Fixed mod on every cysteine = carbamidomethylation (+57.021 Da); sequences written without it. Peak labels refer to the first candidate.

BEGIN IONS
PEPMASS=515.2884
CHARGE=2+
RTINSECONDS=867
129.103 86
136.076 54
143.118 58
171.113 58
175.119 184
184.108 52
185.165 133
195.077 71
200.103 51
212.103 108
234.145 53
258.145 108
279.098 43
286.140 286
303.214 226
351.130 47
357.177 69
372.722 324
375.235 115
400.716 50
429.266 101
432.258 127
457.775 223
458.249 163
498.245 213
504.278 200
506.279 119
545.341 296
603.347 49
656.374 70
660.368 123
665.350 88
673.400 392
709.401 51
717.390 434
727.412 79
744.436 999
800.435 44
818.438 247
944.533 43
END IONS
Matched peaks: 175.119 y_1 +R; 303.214 y_2 +K; 432.258 y_3 +E; 545.341 y_4 +L; 673.400 y_5 +Q; 744.436 y_6 +A; 372.722 y_6++; 429.266 y_7++ +I; 457.775 y_8++ +G; 286.140 b_3 +DGI; 357.177 b_4 +A; 656.374 y_5-NH3; 727.412 y_6-NH3; 258.145 a_3; 506.279 precursor-H2O++; 143.118 int. GI-CO; 171.113 int. GI; 200.103 int. AQ
Peptide: DGIAQLEKR
Confidence in the match: 99%
Other candidates: -
PTMs: none; Molecular formula: C43H76N14O15; Intensity explained: 60%; Cleavages seen: 8 of 8; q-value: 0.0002; Organism: Vibrio cholerae
Probable co-eluting peptide: NPTGGVESLR, charge 2, m/z 515.27; its peaks: 212.103 b_2; 375.235 y_3; 504.278 y_4; 603.347 y_5; 660.368 y_6; 717.390 y_7; 818.438 y_8

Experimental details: Species sampled: Vibrio cholerae O1 biovar El Tor str. N16961. Protein digestion was performed with trypsin. The spectra were recorded on Orbitrap Fusion Lumos.